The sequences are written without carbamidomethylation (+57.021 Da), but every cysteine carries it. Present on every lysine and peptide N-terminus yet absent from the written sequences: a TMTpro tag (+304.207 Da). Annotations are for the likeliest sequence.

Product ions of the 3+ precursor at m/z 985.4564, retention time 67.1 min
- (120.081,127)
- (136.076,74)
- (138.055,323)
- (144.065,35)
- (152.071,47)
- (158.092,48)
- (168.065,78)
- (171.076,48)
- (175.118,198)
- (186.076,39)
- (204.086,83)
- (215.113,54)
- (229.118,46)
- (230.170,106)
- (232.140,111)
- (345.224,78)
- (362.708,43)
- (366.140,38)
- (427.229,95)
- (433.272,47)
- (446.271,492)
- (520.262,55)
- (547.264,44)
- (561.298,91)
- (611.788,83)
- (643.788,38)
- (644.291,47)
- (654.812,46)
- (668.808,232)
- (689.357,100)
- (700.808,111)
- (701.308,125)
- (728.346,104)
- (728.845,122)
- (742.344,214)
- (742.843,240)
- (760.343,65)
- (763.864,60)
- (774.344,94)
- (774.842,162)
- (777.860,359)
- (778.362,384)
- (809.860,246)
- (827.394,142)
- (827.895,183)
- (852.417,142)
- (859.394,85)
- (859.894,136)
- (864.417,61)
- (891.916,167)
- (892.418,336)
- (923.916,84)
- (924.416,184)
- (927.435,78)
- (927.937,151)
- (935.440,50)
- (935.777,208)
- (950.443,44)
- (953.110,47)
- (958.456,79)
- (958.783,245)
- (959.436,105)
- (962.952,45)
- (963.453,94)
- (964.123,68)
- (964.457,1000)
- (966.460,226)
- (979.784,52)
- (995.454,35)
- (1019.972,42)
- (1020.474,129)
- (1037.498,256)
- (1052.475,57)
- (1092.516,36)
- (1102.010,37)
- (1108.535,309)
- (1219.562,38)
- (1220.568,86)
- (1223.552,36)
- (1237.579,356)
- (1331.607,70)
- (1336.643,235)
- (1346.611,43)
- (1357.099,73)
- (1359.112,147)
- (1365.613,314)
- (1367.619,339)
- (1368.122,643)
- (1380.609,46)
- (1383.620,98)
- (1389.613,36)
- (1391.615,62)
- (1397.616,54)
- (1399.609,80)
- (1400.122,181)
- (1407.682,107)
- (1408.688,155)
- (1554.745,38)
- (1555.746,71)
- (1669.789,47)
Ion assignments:
  120.08 immonium F
  136.08 immonium Y
  158.09 y1-NH3
  175.12 y1
  215.11 y2-NH3
  232.14 y2
  345.22 y3
  433.27 b1
  446.27 y4
  561.30 y5
  643.79 b7²⁺
  644.29 b7²⁺ 13C
  689.36 y6
  700.81 b8²⁺
  701.31 b8²⁺ 13C
  774.34 b9²⁺
  774.84 b9²⁺ 13C
  809.86 b10²⁺
  852.42 y7
  859.39 b11²⁺
  859.89 b11²⁺ 13C
  864.42 b4-NH3
  923.92 b12²⁺
  924.42 b12²⁺ 13C
  959.44 b13²⁺
  964.12 p-CH4SO³⁺
  966.46 y8
  979.78 p-NH3³⁺
  1020.47 y9-NH3
  1037.50 y9
  1108.54 y10
  1219.56 y11-H2O
  1237.58 y11
  1336.64 y12
  1407.68 y13
  1408.69 y13 13C
  1554.75 y14
  1555.75 y14 13C
Best hit: QM(diox)REM(ox)EENFAVEAANYQDTIGR - 85%; none of these - 15%
Mods: dioxidation on M2 and oxidation on M5
Chemical formula: C116[13C]7H193N33[15N]2O45S2
Mass error: -1.1 ppm
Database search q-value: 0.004
Protein's organism: Homo sapiens
Residues the ladder does not order: M2-E7

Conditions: The biological material was derived from Homo sapiens. The peptides come from proteins digested with trypsin. Instrument used: Orbitrap Exploris 480. Fragmentation used: HCD.